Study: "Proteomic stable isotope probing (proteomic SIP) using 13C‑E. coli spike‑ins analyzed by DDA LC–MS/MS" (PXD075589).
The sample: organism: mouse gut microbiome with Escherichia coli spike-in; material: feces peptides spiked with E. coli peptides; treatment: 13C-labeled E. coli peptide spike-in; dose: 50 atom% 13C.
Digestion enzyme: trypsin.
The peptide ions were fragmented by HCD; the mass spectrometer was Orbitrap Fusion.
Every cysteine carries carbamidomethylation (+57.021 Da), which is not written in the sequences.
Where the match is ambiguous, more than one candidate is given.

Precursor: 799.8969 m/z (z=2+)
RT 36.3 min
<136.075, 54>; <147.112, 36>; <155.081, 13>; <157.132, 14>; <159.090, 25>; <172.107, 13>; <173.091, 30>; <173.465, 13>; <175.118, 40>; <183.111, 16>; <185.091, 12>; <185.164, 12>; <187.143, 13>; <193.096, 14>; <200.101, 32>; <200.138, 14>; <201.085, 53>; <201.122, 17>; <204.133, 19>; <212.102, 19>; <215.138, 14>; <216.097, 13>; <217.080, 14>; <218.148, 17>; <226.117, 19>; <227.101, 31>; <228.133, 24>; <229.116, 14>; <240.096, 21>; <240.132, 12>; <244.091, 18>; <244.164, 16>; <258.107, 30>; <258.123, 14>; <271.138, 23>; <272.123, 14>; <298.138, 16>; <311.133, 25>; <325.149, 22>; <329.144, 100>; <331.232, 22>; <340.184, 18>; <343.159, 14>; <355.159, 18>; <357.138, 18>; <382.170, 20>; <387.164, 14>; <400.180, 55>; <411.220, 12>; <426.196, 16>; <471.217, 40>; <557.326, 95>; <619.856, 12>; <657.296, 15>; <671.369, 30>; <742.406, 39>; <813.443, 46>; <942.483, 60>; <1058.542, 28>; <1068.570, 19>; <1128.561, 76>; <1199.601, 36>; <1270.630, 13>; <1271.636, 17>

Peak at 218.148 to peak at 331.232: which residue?
A gap of 113.084 fits leucine or isoleucine (L/I), residue mass 113.084.

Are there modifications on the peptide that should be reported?
No.

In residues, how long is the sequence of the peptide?
A total of 15 residues.

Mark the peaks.
147.112 [y1+ +K], 218.148 [y2+ +A], 331.232 [y3+ +L], 557.326 [y5+ +PE], 671.369 [y6+ +N], 742.406 [y7+ +A], 813.443 [y8+ +A], 942.483 [y9+ +E], 1128.561 [y10+ +W], 1199.601 [y11+ +A], 1270.630 [y12+ +A], 201.085 [b2+ +AE], 329.144 [b3+ +Q], 400.180 [b4+ +A], 471.217 [b5+ +A], 657.296 [b6+ +W], 200.138 [y2-H2O+], 201.122 [y2-NH3+], 311.133 [b3-H2O+], 382.170 [b4-H2O+], 173.091 [a2+], 172.107 [internal-QA-CO], 200.101 [internal-QA], 212.102 [internal-NP], 227.101 [internal-PE], 240.096 [internal-EQ-H2O], 258.107 [internal-EQ], 258.123 [internal-AW], 271.138 [internal-QAA], 272.123 [internal-EAA], 340.184 [internal-PEL], 387.164 [internal-AWE], 411.220 [internal-PELA], 159.090 [W immonium], 1271.636 [y12+ iso1]

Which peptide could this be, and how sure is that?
{"AEQAAWEAANPELAK": 0.99}